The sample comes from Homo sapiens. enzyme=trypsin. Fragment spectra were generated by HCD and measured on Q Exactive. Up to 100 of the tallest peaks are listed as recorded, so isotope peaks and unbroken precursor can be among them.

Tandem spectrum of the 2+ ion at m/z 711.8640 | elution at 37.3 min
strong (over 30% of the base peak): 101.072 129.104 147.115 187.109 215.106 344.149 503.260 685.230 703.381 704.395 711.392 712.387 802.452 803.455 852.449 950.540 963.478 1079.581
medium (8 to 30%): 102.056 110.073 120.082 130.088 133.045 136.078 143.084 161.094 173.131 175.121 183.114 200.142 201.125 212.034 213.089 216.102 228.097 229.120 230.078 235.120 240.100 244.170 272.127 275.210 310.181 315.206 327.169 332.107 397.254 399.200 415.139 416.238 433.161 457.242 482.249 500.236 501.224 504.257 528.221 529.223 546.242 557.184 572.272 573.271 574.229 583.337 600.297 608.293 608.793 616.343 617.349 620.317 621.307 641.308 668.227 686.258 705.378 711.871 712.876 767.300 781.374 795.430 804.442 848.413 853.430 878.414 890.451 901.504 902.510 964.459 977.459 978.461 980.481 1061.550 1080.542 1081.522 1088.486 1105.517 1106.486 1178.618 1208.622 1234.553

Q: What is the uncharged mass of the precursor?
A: The calculation (m/z − 1.00728) × 2 returns 1421.713 Da.

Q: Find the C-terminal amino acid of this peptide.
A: K (lysine).

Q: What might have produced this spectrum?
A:
  DVEVQGPDWHLK | 99%

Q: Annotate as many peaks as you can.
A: 101.072: immonium Q, 102.056: immonium E, 110.073: immonium H, 129.104: y1-H2O, 130.088: y1-NH3, 147.115: y1, 187.109: a2, 215.106: b2, 344.149: b3, 397.254: y3, 482.249: y8-NH3++, 583.337: y4, 795.430: y6, 852.449: y7, 963.478: y8-NH3, 1061.550: y9-H2O, 1079.581: y9, 1208.622: y10

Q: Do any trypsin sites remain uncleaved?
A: Count: 0.

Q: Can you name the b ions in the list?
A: b2 and b3.